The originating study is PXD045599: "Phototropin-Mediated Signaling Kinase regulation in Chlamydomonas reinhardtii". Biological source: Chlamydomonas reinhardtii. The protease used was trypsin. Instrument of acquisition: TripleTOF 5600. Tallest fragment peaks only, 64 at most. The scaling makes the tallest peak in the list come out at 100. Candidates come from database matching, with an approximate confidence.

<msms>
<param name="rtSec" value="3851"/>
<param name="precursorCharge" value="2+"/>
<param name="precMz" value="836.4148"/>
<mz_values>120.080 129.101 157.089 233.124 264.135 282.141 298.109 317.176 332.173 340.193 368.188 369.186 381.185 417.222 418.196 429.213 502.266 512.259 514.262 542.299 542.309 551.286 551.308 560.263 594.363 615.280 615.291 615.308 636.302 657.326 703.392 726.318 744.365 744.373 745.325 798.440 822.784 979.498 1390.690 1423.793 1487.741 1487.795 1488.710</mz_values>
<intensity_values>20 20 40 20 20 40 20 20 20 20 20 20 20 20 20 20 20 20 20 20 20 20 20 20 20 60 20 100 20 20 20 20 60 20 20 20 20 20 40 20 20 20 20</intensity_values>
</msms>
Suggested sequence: SPPYALDALEPHM(+15.99)SK
Confidence: 0.90
Also possible: none
Elemental formula: C74H114N18O24S
Error: +10.5 ppm
Matched intensity: 30%
Cleavages seen: 6 of 14
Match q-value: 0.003
Stretches of unproven order: S1-P2, Y4-D7, L9-E10, P11-H12, M13-K15
Assignments: b7 744.365 | b3 282.141 | y12 1390.690 | b3-H2O 264.135 | int. LEP 340.193 | y3 381.185 | y7 2+ 429.213 | y5 615.291 | y6-H2O 726.318 | y13 2+ 744.373 | y9-CH4SO 979.498 | y13 1487.741